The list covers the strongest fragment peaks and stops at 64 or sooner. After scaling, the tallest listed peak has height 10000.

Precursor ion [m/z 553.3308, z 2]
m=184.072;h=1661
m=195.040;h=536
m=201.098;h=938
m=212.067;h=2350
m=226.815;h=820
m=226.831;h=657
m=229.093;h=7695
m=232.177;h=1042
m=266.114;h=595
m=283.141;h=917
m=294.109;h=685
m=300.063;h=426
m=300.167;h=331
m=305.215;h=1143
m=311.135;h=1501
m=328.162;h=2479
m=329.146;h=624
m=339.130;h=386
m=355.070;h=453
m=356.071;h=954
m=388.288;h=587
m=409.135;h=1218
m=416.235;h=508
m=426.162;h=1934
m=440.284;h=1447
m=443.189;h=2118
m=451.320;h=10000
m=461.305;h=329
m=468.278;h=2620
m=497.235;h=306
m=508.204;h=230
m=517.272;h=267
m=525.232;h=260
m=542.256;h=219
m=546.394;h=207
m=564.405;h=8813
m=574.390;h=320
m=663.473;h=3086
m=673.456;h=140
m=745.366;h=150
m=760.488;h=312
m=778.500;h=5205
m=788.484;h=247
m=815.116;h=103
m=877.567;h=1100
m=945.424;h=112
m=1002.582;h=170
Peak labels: y_1+ +K(tmtpro) at 451.320, y_2+ +I at 564.405, y_3+ +V at 663.473, y_4+ +D at 778.500, y_5+ +V at 877.567, b_2+ +NN at 229.093, b_3+ +V at 328.162, b_4+ +D at 443.189, b_5+ +V at 542.256, y_2-H2O+ at 546.394, y_4-H2O+ at 760.488, b_2-NH3+ at 212.067, b_3-NH3+ at 311.135, b_4-NH3+ at 426.162, b_5-NH3+ at 525.232, a_2+ at 201.098, a_3+ at 300.167, internal NVD at 329.146, tag ion at 305.215
Top candidate: NNVDVIK(tmtpro), probability 0.99
Molecular formula: C42[13C]7H85N11[15N]2O15; Precursor mass error: +0.6 ppm; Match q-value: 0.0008; Order not shown by the fragments: none

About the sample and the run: Protease for the digest: trypsin. The data come from Orbitrap Fusion Lumos.